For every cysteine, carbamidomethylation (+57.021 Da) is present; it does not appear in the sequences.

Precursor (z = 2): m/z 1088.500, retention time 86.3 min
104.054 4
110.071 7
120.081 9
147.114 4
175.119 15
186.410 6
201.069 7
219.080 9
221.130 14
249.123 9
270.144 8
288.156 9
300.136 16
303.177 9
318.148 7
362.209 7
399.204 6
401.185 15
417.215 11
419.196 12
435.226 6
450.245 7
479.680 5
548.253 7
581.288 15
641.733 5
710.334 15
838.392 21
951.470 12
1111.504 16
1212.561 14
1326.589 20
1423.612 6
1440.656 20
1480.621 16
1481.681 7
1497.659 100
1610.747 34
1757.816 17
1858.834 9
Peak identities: 175.119 (y1 +R), 303.177 (y2 +Q), 450.245 (y3 +F), 581.288 (y4 +M), 710.334 (y5 +E), 838.392 (y6 +Q), 951.470 (y7 +I), 1111.504 (y8 +C), 1212.561 (y9 +T), 1326.589 (y10 +N), 1440.656 (y11 +N), 1497.659 (y12 +G), 1610.747 (y13 +I), 1757.816 (y14 +F), 1858.834 (y15 +T), 219.080 (b2 +MS), 318.148 (b3 +V), 419.196 (b4 +T), 1423.612 (y11-17), 1480.621 (y12-17), 201.069 (b2-18), 300.136 (b3-18), 401.185 (b4-18), 548.253 (b5-18), 221.130 (int(TF-28)), 249.123 (int(TF)), 270.144 (int(SVT-18)), 288.156 (int(SVT)), 362.209 (int(TFI)), 435.226 (int(SVTF)), 104.054 (immonium M), 120.081 (immonium F)
Sequence: MSVTFIGNNTCIQEMFQR (prob. 0.99)
Formula: C92H146N26O29S3 | Monoisotopic mass: 2174.9911 Da | Matched intensity: 91% | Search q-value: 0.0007 | Observed mass: 2174.985 Da

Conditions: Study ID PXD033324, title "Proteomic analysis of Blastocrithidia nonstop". Experimental condition: organism: Blastocrithidia nonstop; strain: p57; material: cells; extract: tryptic peptides (FASP). Digestion: trypsin. Which instrument and fragmentation? LTQ Orbitrap Elite and HCD.